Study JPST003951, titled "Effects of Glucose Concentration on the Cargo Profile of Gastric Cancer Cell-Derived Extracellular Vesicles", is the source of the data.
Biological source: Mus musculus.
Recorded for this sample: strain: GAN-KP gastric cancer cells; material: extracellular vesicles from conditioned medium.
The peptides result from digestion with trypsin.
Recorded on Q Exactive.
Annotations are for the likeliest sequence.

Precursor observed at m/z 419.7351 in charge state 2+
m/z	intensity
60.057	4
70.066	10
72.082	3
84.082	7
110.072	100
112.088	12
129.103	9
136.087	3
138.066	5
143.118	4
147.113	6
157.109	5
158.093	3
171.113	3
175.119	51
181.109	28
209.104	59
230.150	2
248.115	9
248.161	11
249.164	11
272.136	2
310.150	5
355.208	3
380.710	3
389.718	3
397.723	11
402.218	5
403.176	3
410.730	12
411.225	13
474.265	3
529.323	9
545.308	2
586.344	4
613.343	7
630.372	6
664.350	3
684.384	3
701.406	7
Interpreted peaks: 110.072 (immonium H), 209.104 (b2), 175.119 (y1), 181.109 (a2), 411.225 (prec-17^2), 112.088 (immonium R-17), 410.730 (prec-18^2), 70.066 (immonium P), 529.323 (y4), 701.406 (y6), 613.343 (y5-17), 630.372 (y5), 310.150 (b3), 157.109 (y1-18), 158.093 (y1-17), 684.384 (y6-17), 355.208 (internal PTR), 664.350 (b6)
Suggested sequence: HATPTRR - 95%
Modified residues: none
Error: -1.5 ppm
Cleavages seen: 4 of 6
Protein: Prominin-1 (Prom1, O54990)
Taxon: Mus musculus
Order taken from the database: P4-R6